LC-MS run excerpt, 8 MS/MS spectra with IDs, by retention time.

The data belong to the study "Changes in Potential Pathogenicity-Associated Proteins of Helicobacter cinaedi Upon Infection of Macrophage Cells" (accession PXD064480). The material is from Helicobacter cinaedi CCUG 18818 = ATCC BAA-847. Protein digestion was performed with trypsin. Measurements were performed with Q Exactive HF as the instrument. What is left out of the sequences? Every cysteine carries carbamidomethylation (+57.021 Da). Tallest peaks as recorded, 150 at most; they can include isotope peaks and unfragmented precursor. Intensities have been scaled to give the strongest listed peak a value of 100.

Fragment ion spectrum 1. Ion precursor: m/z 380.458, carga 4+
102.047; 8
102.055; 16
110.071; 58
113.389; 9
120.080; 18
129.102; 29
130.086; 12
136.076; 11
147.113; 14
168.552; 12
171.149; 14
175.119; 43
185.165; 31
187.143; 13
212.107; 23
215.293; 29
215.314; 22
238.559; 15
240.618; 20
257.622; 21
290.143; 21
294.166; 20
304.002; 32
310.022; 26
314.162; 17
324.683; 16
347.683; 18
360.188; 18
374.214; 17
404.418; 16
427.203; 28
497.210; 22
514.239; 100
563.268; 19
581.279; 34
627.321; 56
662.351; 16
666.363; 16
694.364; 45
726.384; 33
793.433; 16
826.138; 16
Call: RHEGTLVVISHDR [99%]
Annotated peaks: y(4) = 514.24; imm. H = 110.07; y(5) = 627.32; b(6) = 694.36; y(1) = 175.12; b(5) = 581.28; y(6) = 726.38; y(3) = 427.20; b(3)++ = 212.11; y(4)-NH3 = 497.21; y(2) = 290.14; y(4)++ = 257.62; b(4)++ = 240.62; b(2) = 294.17; b(5)-H2O = 563.27; b(6)++ = 347.68; y(5)++ = 314.16; b(7) = 793.43; imm. E = 102.06; a(6) = 666.36

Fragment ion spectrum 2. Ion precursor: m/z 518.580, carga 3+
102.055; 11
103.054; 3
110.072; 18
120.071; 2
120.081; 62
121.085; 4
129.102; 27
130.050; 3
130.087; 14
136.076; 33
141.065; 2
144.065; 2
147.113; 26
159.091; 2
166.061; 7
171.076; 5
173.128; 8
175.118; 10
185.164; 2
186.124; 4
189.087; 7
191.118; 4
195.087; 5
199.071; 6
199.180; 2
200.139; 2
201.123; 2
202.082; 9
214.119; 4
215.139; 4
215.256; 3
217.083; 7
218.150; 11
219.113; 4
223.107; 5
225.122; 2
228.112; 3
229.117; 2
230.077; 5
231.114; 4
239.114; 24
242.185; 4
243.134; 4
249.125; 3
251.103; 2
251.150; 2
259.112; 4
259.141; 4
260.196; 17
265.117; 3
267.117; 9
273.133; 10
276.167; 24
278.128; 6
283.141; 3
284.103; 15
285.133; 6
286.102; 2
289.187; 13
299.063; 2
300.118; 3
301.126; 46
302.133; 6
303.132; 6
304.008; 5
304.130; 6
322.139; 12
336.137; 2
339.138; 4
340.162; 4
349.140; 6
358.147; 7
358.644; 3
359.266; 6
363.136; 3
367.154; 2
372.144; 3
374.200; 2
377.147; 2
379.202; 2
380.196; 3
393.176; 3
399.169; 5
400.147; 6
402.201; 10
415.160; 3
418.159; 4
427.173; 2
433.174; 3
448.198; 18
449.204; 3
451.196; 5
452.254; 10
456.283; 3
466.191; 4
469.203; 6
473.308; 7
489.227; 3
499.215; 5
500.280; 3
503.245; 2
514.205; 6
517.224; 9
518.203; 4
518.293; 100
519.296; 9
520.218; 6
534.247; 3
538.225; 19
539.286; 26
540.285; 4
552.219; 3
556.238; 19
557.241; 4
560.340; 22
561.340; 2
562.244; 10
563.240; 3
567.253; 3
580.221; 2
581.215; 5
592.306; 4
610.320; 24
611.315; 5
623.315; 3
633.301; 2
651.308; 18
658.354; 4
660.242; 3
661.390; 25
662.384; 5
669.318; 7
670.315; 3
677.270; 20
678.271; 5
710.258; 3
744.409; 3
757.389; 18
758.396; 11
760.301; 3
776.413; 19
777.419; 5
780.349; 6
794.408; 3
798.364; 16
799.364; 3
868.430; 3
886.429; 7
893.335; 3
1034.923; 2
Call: YHFNDTDTSNVLK [99%]
Annotated peaks: imm. F = 120.08; b(2) = 301.13; imm. Y = 136.08; y(1)-H2O = 129.10; y(1) = 147.11; y(6) = 661.39; y(5) = 560.34; b(5) = 677.27; y(7) = 776.41; b(3) = 448.20; imm. H = 110.07; y(2) = 260.20; y(1)-NH3 = 130.09; a(2) = 273.13; b(4) = 562.24; int TSNV = 402.20; y(4) = 473.31; int HFND = 514.21; y(3) = 359.27; int TSN = 303.13; b(2) M+1 = 302.13; b(5) M+1 = 678.27; y(7) M+1 = 777.42; int DTSN = 418.16; y(2)-H2O = 242.19; b(5)++ = 339.14; imm. F M+1 = 121.09; b(6)-H2O = 760.30; b(7) = 893.34; b(5)-NH3 = 660.24; y(4)-NH3 = 456.28; a(4) = 534.25; y(7)-NH3++ = 380.20; b(3) M+1 = 449.20; y(5) M+1 = 561.34; int FND = 377.15
Apparently also in the isolation window: THTESIEFASYAAK/3 at m/z 518.92, with y(2) = 218.15; b(2) = 239.11; y(3) = 289.19; b(3) = 340.16; y(4) = 452.25; b(4) = 469.20; y(5) = 539.29; b(5) = 556.24; y(6) = 610.32; b(6) = 669.32; y(7) = 757.39; b(7) = 798.36; y(8) = 886.43

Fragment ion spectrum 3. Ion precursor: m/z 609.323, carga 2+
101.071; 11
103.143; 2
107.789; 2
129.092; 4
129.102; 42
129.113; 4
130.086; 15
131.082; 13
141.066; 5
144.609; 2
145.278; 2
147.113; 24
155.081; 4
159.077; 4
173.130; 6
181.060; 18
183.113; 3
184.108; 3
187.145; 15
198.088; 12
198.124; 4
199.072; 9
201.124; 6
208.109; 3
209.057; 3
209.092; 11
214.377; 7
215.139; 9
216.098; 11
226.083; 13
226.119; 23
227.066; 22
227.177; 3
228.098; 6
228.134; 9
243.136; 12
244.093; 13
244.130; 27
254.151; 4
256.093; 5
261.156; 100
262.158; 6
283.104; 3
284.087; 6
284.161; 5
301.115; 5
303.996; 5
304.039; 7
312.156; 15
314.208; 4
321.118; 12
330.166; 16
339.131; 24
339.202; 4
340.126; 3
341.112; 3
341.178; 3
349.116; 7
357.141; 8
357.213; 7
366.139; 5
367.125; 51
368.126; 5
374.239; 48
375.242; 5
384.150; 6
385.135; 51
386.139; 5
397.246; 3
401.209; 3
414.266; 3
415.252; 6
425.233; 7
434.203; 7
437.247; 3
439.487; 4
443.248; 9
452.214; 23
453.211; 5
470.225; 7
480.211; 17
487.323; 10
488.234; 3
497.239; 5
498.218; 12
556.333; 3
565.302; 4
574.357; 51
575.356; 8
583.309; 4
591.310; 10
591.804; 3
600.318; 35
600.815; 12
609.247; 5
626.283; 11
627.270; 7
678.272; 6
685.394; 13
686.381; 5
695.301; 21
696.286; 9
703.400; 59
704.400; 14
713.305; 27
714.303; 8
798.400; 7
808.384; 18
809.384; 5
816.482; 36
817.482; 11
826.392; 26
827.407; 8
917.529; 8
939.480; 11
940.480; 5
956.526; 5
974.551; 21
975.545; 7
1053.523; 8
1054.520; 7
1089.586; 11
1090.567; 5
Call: QDGTLESIINK [99%]
Annotated peaks: y(2) = 261.16; y(6) = 703.40; y(5) = 574.36; b(4)-NH3 = 385.14; y(3) = 374.24; y(1)-H2O = 129.10; y(7) = 816.48; precursor-H2O++ = 600.32; b(7)-H2O = 713.31; y(2)-NH3 = 244.13; b(8)-H2O = 826.39; y(1) = 147.11; b(2)-NH3 = 227.07; y(9) = 974.55; int LES = 330.17; int TL-CO = 187.15; y(1)-NH3 = 130.09; int LES-H2O = 312.16; y(6) M+1 = 704.40; b(2)-H2O = 226.08; b(2) = 244.09; int GT-CO = 131.08; y(6)-H2O = 685.39; b(5)-NH3 = 498.22; int LE = 243.14; precursor-H2O++ M+1 = 600.82; a(1) = 101.07; b(6)-H2O = 626.28; a(2) = 216.10; y(10) = 1089.59; y(7) M+1 = 817.48; b(9)-H2O = 939.48; y(4) = 487.32; int TL = 215.14; int IN = 228.13; int LESI = 443.25; b(10)-H2O = 1053.52; y(5) M+1 = 575.36; b(7)-H2O M+1 = 714.30; y(8) = 917.53; y(9) M+1 = 975.55; y(3)-NH3 = 357.21; b(10)-H2O M+1 = 1054.52; int SI = 201.12; b(4)-H2O = 384.15; y(2) M+1 = 262.16; b(3)-NH3 = 284.09; int SI-CO = 173.13; b(3) = 301.12; int GT-H2O = 141.07; y(3) M+1 = 375.24; b(9)-H2O M+1 = 940.48; b(5)-H2O = 497.24; b(4)-NH3 M+1 = 386.14; int GT = 159.08; int SII = 314.21; int II = 227.18; b(3)-H2O = 283.10; int SI-H2O = 183.11

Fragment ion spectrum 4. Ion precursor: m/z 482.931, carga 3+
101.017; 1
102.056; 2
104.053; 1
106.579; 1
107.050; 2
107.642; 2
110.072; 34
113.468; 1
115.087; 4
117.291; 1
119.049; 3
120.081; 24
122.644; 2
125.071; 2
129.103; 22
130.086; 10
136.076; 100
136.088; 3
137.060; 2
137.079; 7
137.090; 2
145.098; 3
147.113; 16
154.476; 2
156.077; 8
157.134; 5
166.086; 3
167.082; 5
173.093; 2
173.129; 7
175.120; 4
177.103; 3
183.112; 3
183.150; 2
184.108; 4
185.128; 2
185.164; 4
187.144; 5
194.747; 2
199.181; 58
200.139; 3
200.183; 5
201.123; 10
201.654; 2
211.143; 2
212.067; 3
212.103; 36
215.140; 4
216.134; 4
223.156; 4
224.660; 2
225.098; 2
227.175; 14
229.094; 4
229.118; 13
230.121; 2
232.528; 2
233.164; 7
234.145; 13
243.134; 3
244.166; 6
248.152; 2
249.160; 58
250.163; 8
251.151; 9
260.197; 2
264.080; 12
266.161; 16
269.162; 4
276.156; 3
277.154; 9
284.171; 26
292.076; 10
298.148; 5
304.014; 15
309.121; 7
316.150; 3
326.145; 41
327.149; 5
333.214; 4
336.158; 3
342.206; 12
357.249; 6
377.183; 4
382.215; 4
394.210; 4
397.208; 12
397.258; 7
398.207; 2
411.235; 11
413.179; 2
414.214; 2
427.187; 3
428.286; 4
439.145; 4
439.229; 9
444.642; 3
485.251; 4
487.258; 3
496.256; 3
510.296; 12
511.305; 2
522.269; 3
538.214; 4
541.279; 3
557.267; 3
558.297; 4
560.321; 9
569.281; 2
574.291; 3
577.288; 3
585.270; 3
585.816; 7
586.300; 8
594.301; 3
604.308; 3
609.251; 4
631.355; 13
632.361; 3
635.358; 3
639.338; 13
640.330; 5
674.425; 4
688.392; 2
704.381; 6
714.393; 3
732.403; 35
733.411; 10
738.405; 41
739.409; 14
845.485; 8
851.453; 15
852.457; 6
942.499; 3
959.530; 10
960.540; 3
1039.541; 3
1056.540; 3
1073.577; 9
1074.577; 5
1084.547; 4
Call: IYPNNITAYLHK [99%]
Annotated peaks: imm. Y = 136.08; a(2) = 249.16; int PNN = 326.15; y(6) = 732.40; imm. H = 110.07; y(2) = 284.17; y(1)-H2O = 129.10; y(2)-H2O = 266.16; y(1) = 147.11; y(5) = 631.36; y(1)-NH3 = 130.09; y(6) M+1 = 733.41; y(8) = 959.53; y(9) = 1073.58; y(4) = 560.32; b(2) = 277.15; int PNNI = 439.23; a(2) M+1 = 250.16; y(7) = 845.49; y(3) = 397.26; imm. Y M+1 = 137.08; y(10)++ = 585.82; y(9) M+1 = 1074.58; int PNN M+1 = 327.15; int AYLH = 485.25; y(5) M+1 = 632.36; b(5)-NH3 = 585.27; y(8)-NH3 = 942.50; int TAY = 336.16; y(9)-NH3 = 1056.54; y(8) M+1 = 960.54; y(6)-H2O = 714.39; int YLH = 414.21
Apparently also in the isolation window: LIVELYSK/2 at m/z 482.79, with b(2) = 227.18; y(2) = 234.15; y(3) = 397.21; y(4) = 510.30; y(5) = 639.34; y(6) = 738.41

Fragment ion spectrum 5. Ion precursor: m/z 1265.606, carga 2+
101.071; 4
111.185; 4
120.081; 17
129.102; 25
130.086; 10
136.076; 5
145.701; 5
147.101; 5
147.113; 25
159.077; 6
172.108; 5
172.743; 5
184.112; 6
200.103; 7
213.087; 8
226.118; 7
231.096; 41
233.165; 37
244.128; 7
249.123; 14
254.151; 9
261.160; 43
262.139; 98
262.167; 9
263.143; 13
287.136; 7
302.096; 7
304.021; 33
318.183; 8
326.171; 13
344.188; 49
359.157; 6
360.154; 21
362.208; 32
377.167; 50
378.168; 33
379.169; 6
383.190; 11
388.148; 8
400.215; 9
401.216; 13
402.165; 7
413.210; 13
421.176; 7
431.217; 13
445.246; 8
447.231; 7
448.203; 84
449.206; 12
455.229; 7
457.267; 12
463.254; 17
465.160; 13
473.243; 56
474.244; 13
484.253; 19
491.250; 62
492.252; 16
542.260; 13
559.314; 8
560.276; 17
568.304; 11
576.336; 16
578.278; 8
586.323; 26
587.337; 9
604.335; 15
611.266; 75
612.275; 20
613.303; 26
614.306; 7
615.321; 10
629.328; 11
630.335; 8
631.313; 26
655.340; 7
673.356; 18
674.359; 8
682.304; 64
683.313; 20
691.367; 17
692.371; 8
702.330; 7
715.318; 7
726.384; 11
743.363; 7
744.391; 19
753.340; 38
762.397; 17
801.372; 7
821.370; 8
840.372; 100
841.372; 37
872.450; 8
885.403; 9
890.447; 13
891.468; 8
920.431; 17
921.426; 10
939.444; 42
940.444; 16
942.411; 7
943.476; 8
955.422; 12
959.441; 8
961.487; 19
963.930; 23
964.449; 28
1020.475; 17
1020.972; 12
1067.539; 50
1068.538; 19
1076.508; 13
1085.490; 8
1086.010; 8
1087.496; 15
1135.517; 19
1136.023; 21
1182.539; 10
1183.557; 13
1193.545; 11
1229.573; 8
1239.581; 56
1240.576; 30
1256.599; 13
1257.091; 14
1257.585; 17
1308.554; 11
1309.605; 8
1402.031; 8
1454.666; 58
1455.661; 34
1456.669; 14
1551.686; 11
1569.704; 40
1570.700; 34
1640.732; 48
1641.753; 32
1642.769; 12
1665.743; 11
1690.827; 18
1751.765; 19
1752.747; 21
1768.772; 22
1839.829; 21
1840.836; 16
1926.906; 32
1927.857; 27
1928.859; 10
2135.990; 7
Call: LFTELSAQADSQGDKVSAAYADDK [99%]
Annotated peaks: y(8) = 840.37; y(2) = 262.14; y(4) = 448.20; y(5) = 611.27; y(6) = 682.30; b(4) = 491.25; y(14) = 1454.67; b(4)-H2O = 473.24; y(12) = 1239.58; y(3) = 377.17; y(10) = 1067.54; y(16) = 1640.73; b(2) = 261.16; y(9) = 939.44; int TE = 231.10; y(15) = 1569.70; y(7) = 753.34; y(8) M+1 = 841.37; a(2) = 233.17; y(14) M+1 = 1455.66; y(15) M+1 = 1570.70; int FTE = 378.17; b(3) = 362.21; y(12) M+1 = 1240.58; b(5)-H2O = 586.32; y(1)-H2O = 129.10; y(1) = 147.11; y(19)++ = 963.93; y(17) = 1768.77; y(22)++ M+1 = 1136.02; int FTE-H2O = 360.15; y(18) = 1839.83; y(6) M+1 = 683.31; y(5) M+1 = 612.28; y(10) M+1 = 1068.54; b(7)-H2O = 744.39; y(17)-NH3 = 1751.77; y(22)++ = 1135.52; b(9) = 961.49; b(6)-H2O = 673.36; b(16) = 1690.83; imm. F = 120.08; b(7) = 762.40; y(20)++ = 1020.48; precursor-H2O++ M+2 = 1257.59; a(4) = 463.25; b(6) = 691.37; y(18)++ = 920.43; a(5) = 576.34; y(18) M+1 = 1840.84; y(9) M+1 = 940.44; b(4) M+1 = 492.25; b(5) = 604.34; y(14) M+2 = 1456.67; int FT = 249.12; precursor-H2O++ M+1 = 1257.09; precursor-H2O++ = 1256.60; b(4)-H2O M+1 = 474.24; b(10) = 1076.51; b(8) = 890.45; int YADD = 465.16; y(2) M+1 = 263.14; b(23)-H2O++ = 1183.56; y(4) M+1 = 449.21; y(19)-NH3++ = 955.42; y(20)++ M+1 = 1020.97; y(15)-H2O = 1551.69; y(1)-NH3 = 130.09; b(8)-H2O = 872.45; int TE-H2O = 213.09; b(6) M+1 = 692.37; b(9)-H2O = 943.48; int DSQG = 388.15; b(6)-H2O M+1 = 674.36; b(21)-H2O = 2135.99; int ADD = 302.10; y(2)-H2O = 244.13; int AQ = 200.10; int SAQ = 287.14; y(3)-H2O = 359.16; int FTE M+1 = 379.17; int SA = 159.08; imm. Y = 136.08; int AQ-CO = 172.11; imm. Q = 101.07

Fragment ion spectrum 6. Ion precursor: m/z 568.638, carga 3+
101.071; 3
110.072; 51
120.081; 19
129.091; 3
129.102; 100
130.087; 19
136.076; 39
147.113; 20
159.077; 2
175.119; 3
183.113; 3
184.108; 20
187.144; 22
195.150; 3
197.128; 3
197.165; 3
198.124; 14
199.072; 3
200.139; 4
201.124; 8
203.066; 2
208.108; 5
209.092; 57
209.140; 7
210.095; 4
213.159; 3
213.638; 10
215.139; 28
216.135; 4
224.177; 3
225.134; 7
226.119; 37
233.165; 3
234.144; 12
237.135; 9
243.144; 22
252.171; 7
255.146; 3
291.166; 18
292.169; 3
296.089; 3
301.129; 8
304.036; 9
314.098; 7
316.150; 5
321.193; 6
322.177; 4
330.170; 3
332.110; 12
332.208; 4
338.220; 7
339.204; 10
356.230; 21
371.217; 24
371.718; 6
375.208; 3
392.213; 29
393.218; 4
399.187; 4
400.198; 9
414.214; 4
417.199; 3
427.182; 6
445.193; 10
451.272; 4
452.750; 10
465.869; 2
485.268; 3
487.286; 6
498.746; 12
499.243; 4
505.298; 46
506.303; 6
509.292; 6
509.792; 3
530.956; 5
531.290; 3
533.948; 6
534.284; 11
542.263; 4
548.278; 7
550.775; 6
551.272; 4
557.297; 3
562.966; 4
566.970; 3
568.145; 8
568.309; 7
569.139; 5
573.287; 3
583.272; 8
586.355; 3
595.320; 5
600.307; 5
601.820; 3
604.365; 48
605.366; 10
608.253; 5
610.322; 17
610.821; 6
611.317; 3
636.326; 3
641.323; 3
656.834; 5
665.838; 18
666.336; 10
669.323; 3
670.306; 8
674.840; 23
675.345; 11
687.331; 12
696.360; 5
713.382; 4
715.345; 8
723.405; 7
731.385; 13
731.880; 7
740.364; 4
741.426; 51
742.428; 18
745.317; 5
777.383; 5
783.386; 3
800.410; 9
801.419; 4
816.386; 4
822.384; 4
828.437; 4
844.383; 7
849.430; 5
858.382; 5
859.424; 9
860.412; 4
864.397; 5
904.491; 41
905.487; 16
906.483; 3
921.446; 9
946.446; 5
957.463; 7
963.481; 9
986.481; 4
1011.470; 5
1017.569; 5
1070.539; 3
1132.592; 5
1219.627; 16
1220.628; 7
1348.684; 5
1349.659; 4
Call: NKIESDIYHVLTGSK [99%]
Annotated peaks: y(1)-H2O = 129.10; y(7) = 741.43; imm. H = 110.07; y(6) = 604.37; y(5) = 505.30; y(8) = 904.49; imm. Y = 136.08; b(2)-NH3 = 226.12; y(4) = 392.21; int LT = 215.14; y(7)++ = 371.22; y(12)++ = 674.84; int LT-CO = 187.14; b(2) = 243.14; b(3) = 356.23; y(1) = 147.11; y(1)-NH3 = 130.09; y(7) M+1 = 742.43; y(12)-H2O++ = 665.84; y(3) = 291.17; y(11)++ = 610.32; y(11) = 1219.63; y(8) M+1 = 905.49; y(13)++ = 731.39; int ESD = 332.11; y(2) = 234.14; b(6) = 687.33; y(12)++ M+1 = 675.35; y(12)-H2O++ M+1 = 666.34; y(6) M+1 = 605.37; int IESD = 445.19; b(3)-NH3 = 339.20; y(8)++ = 452.75; int HV = 237.14; b(8) = 963.48; int YHV = 400.20; b(7) = 800.41; int YH = 301.13; b(6)-NH3 = 670.31; int ESD-H2O = 314.10; y(11) M+1 = 1220.63; b(2)-H2O = 225.13; y(7)-H2O = 723.41; y(13)++ M+1 = 731.88; b(3)-H2O = 338.22; int HV-CO = 209.14; y(11)++ M+1 = 610.82; y(9)++ = 509.29; y(7)++ M+1 = 371.72; b(9)++ = 550.78; y(5) M+1 = 506.30; y(5)-H2O = 487.29; y(9) = 1017.57; int SDI = 316.15; y(12) = 1348.68; y(10) = 1132.59; b(8)-NH3 = 946.45; b(10)++ = 600.31; precursor-NH3+++ = 562.97; int IYH = 414.21; b(7) M+1 = 801.42; b(9)-NH3++ = 542.26; y(2)-H2O = 216.14; y(4) M+1 = 393.22; b(9)++ M+1 = 551.27; y(8) M+2 = 906.48; b(4) = 485.27; b(6)-H2O = 669.32; int LT-H2O = 197.13; int VL = 213.16; b(7)-NH3 = 783.39; y(3) M+1 = 292.17; y(6)-H2O = 586.36; y(11)++ M+2 = 611.32; y(9)++ M+1 = 509.79; int SD = 203.07; int TG = 159.08

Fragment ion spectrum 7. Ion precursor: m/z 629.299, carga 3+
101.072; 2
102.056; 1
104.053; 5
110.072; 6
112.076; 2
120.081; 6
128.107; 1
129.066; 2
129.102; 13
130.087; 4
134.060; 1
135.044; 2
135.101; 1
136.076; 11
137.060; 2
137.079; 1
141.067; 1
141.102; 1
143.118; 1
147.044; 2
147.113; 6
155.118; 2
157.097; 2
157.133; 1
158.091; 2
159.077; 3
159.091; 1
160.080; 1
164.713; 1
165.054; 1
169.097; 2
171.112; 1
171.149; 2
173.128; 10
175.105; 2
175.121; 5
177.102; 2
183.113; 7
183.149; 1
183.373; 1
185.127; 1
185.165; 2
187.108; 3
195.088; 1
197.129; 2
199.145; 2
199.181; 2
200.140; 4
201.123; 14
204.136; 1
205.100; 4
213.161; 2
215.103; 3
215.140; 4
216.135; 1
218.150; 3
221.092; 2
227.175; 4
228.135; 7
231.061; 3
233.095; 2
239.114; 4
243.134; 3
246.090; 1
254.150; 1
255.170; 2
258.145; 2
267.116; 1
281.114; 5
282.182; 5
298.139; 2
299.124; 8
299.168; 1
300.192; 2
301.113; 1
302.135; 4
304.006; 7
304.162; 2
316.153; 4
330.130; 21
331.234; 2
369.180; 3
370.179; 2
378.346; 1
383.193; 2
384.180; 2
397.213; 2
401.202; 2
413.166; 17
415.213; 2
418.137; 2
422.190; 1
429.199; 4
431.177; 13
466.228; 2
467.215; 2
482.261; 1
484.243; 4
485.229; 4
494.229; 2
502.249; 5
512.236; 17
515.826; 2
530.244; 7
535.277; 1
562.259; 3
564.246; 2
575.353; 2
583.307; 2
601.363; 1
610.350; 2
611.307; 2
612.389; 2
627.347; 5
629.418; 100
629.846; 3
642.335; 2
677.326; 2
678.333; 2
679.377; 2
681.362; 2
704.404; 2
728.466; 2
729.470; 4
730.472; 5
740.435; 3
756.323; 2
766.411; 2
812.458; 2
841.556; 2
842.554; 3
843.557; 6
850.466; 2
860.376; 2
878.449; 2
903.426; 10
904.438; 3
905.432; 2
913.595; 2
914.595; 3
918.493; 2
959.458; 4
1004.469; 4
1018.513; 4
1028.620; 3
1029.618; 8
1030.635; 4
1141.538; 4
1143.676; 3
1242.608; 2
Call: DGMNILTHTPEIMEER [90%]
Annotated peaks: y(7) = 903.43; imm. H = 110.07; y(1) = 175.12; imm. M = 104.05; y(9) = 1141.54; y(8) = 1004.47; y(9)-H2O++ = 562.26; y(5) = 677.33; y(5) M+1 = 678.33; y(4) = 564.25; y(2) = 304.16; y(8)-NH3++ = 494.23; y(1)-NH3 = 158.09; b(4) = 418.14; imm. E = 102.06

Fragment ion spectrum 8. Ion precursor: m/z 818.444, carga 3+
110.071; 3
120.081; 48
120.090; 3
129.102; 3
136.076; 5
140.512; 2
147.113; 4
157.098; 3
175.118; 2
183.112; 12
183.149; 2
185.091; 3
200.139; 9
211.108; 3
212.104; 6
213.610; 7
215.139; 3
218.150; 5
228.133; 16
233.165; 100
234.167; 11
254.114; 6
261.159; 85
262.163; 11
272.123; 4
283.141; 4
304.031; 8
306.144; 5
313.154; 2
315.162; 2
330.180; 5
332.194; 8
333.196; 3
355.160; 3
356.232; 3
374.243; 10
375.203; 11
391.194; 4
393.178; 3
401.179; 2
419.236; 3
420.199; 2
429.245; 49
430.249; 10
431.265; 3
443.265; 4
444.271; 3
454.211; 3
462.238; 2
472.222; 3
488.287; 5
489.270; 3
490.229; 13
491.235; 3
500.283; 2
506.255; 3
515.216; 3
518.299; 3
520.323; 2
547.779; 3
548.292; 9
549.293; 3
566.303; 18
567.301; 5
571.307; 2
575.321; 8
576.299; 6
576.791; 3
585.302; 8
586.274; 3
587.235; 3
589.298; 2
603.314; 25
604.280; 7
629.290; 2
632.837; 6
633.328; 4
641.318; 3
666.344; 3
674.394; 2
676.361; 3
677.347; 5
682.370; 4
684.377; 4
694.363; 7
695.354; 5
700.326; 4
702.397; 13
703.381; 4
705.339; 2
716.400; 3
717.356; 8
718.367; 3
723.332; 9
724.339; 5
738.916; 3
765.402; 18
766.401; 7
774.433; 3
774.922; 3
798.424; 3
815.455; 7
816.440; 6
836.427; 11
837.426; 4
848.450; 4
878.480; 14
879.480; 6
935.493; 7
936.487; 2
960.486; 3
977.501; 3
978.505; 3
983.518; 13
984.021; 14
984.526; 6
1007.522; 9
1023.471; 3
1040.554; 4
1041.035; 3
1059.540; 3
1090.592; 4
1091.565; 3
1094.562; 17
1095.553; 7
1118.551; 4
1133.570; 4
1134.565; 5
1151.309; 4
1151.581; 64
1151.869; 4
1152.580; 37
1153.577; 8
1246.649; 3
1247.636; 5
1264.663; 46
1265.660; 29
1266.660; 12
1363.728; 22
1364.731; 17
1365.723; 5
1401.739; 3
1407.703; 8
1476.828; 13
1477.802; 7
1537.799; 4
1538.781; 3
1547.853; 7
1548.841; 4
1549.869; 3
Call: IFLNPSSFALVLGSELAQHPNAK [99%]
Annotated peaks: a(2) = 233.17; b(2) = 261.16; y(11) = 1151.58; y(4) = 429.25; imm. F = 120.08; y(12) = 1264.66; y(11) M+1 = 1152.58; y(12) M+1 = 1265.66; int PSSFAL = 603.31; y(13) = 1363.73; y(5) = 566.30; y(7) = 765.40; y(10) = 1094.56; y(13) M+1 = 1364.73; int LN = 228.13; y(19)++ M+1 = 984.02; y(8) = 878.48; y(19)++ = 983.52; y(14) = 1476.83; int PSSFA = 490.23; y(12) M+2 = 1266.66; a(2) M+1 = 234.17; b(2) M+1 = 262.16; int FLN = 375.20; y(4) M+1 = 430.25; b(3) = 374.24; y(2)-H2O = 200.14; y(9) = 1007.52; y(3) = 332.19; y(11) M+2 = 1153.58; y(6) = 694.36; y(15) = 1547.85; y(7) M+1 = 766.40; int NP = 212.10; y(19)++ M+2 = 984.53; y(11)++ = 576.30; int PSS-H2O = 254.11; y(8) M+1 = 879.48; y(12)++ = 632.84; y(5) M+1 = 567.30; y(13) M+2 = 1365.72; b(4) = 488.29; int SFA = 306.14; y(2) = 218.15; y(6)-NH3 = 677.35; y(12)-NH3 = 1247.64; y(11)-NH3 = 1134.57; y(11)-H2O = 1133.57; y(13)++ = 682.37; y(1) = 147.11; int PNA = 283.14; b(10) = 1090.59; y(20)++ = 1040.55; int PSS = 272.12; int PS-CO = 157.10; b(9) M+1 = 978.51; b(9)-NH3 = 960.49; y(1)-H2O = 129.10; int SSFA = 393.18; imm. H = 110.07; y(14)++ = 738.92; y(12)-H2O = 1246.65; int FALV = 431.27; b(3)-H2O = 356.23; y(15)++ = 774.43; int PS = 185.09; y(10)++ = 547.78; int PSSFA M+1 = 491.24; b(9) = 977.50; y(3) M+1 = 333.20; int HPNA = 420.20; y(3)-NH3 = 315.16